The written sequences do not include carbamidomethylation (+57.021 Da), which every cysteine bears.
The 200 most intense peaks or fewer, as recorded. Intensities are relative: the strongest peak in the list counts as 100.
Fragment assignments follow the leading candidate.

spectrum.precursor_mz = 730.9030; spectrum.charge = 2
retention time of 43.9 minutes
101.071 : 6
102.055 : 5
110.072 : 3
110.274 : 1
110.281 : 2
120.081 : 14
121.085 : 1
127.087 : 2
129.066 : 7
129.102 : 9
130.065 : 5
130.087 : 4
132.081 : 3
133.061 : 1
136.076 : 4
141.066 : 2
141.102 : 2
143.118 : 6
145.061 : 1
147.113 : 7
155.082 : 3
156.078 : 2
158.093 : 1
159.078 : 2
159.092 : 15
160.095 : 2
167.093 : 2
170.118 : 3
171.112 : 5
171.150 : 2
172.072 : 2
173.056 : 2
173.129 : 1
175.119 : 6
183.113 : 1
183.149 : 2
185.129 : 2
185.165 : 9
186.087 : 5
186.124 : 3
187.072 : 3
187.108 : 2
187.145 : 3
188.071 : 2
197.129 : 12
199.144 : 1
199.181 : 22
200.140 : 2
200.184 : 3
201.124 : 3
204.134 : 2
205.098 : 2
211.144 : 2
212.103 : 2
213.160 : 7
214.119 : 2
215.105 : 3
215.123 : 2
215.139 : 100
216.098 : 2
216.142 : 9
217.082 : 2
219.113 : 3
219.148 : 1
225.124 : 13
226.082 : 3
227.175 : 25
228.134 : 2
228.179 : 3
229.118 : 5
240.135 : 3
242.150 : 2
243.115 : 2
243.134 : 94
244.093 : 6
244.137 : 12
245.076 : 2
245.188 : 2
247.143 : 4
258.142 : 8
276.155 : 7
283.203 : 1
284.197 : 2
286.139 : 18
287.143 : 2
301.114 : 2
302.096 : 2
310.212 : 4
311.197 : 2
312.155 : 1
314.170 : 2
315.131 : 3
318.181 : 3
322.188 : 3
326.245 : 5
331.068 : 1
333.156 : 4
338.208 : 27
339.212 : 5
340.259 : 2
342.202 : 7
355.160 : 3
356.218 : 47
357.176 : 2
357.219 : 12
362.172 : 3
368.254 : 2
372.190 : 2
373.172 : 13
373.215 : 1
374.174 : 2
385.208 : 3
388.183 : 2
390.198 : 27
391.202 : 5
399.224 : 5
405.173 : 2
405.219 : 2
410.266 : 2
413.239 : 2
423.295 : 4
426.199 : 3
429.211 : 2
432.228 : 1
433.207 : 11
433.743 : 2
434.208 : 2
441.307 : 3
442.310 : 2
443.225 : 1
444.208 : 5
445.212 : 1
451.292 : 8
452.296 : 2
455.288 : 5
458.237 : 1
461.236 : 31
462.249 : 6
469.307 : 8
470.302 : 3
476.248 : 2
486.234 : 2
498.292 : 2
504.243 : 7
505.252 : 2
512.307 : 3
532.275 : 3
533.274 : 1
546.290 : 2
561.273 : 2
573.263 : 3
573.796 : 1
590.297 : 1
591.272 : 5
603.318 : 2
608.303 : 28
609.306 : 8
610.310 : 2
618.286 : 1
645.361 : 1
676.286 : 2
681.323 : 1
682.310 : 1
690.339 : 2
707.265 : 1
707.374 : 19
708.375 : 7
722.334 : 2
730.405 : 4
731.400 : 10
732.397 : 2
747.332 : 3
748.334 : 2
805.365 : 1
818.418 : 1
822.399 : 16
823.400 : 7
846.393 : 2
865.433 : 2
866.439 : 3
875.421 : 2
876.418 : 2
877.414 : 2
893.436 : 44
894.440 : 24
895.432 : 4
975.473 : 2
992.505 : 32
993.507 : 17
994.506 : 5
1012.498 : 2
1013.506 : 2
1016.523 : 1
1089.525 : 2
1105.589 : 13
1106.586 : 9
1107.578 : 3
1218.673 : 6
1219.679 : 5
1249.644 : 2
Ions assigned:
- 147.11: y1 +K
- 276.16: y2 +E
- 390.20: y3 +N
- 461.24: y4 +A
- 608.30: y5 +F
- 707.37: y6 +V
- 822.40: y7 +D
- 893.44: y8 +A
- 992.51: y9 +V
- 1105.59: y10 +L
- 1218.67: y11 +L
- 243.13: b2 +EI
- 356.22: b3 +L
- 469.31: b4 +L
- 129.10: y1-H2O
- 130.09: y1-NH3
- 258.14: y2-H2O
- 372.19: y3-H2O
- 373.17: y3-NH3
- 443.23: y4-H2O
- 444.21: y4-NH3
- 590.30: y5-H2O
- 591.27: y5-NH3
- 690.34: y6-NH3
- 805.37: y7-NH3
- 875.42: y8-H2O
- 975.47: y9-NH3
- 225.12: b2-H2O
- 338.21: b3-H2O
- 451.29: b4-H2O
- 102.06: a1
- 215.14: a2
- 441.31: a4
- 143.12: int. VA-CO
- 158.09: int. AN-CO
- 159.08: int. AD-CO
- 171.11: int. VA
- 185.17: int. LV-CO
- 186.09: int. AN
- 187.07: int. AD
- 187.11: int. DV-CO
- 199.18: int. IL-CO
- 213.16: int. LV
- 215.11: int. DV
- 216.10: int. NE-CO
- 219.11: int. FA
- 219.15: int. VF-CO
- 226.08: int. NE-H2O
- 227.18: int. IL
- 244.09: int. NE
- 247.14: int. VF
- 284.20: int. LVA
- 286.14: int. VAD
- 315.13: int. ANE
- 318.18: int. VFA
- 326.25: int. LLV
- 333.16: int. FAN
- 340.26: int. ILL
- 362.17: int. DVF
- 385.21: int. VADV
- 399.22: int. LVAD
- 433.21: int. ADVF
- 120.08: Imm-F
- 121.09: Imm-F+i
- 200.18: int. IL-CO+i
- 216.14: a2+i
- 228.18: int. IL+i
- 244.14: b2+i
- 287.14: int. VAD+i
- 339.21: b3-H2O+i
- 357.22: b3+i
- 374.17: y3-NH3+i
- 391.20: y3+i
- 434.21: int. ADVF+i
- 442.31: a4+i
- 445.21: y4-NH3+i
- 452.30: b4-H2O+i
- 609.31: y5+i
- 610.31: y5+2i
- 708.38: y6+i
- 823.40: y7+i
- 876.42: y8-H2O+i
- 877.41: y8-H2O+2i
- 894.44: y8+i
- 993.51: y9+i
- 994.51: y9+2i
- 1106.59: y10+i
- 1219.68: y11+i
Likeliest peptide: EILLVADVFANEK
Certainty: 99%
Other possibilities: none in contention
PTMs: none; Formula: C67H109N15O21; Share of listed intensity explained: 76%; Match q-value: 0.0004; Order taken from the database: E1-I2

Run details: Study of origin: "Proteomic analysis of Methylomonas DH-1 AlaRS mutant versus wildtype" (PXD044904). Sample species: Methylomonas sp. Peptides were generated by digestion with trypsin. Instrument and fragmentation method: Q Exactive Plus, HCD.